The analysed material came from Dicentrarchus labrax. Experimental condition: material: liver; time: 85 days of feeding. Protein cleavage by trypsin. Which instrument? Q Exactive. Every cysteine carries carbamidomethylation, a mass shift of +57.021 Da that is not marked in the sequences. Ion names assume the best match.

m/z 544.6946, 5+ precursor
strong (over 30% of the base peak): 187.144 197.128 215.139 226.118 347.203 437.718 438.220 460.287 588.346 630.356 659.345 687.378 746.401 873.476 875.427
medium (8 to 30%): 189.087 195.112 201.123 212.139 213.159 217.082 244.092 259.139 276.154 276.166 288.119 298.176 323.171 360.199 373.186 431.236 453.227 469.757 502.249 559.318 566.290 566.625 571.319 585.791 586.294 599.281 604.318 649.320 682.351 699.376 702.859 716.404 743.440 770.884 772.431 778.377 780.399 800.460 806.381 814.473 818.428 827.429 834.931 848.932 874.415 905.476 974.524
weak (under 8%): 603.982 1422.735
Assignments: 259.14 [y2-NH3+]; 276.17 [y2+]; 323.17 [PPQ internal]; 347.20 [y3+]; 453.23 [b9++]; 460.29 [y4+]; 566.29 [b15+++]; 566.63 [b15+++ isotope]; 571.32 [y5-NH3+]; 588.35 [y5+]; 603.98 [b16+++]; 699.38 [y6-NH3+]; 716.40 [y6+]; 780.40 [b14++]; 806.38 [b8+]; 848.93 [b15++]; 905.48 [b16++]; 1422.74 [b13+]
Proposed peptides:
1) GVGPDKDHVYLQLHHLPPQQLATR	very likely
Modified residues: none
Chemical formula: C122H191N37O34
Theoretical neutral mass: 2718.4354 Da
Precursor mass error: +0.4 ppm
Backbone bonds with an ion: 11 of 23
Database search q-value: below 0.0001
Further peaks fit a co-eluting peptide: LTTLDIAANR, charge 2, m/z 544.31; its peaks: 215.14 [b2+]; 360.20 [y3+]; 431.24 [y4+]; 659.35 [y6+]; 772.43 [y7+]; 873.48 [y8+]; 974.52 [y9+]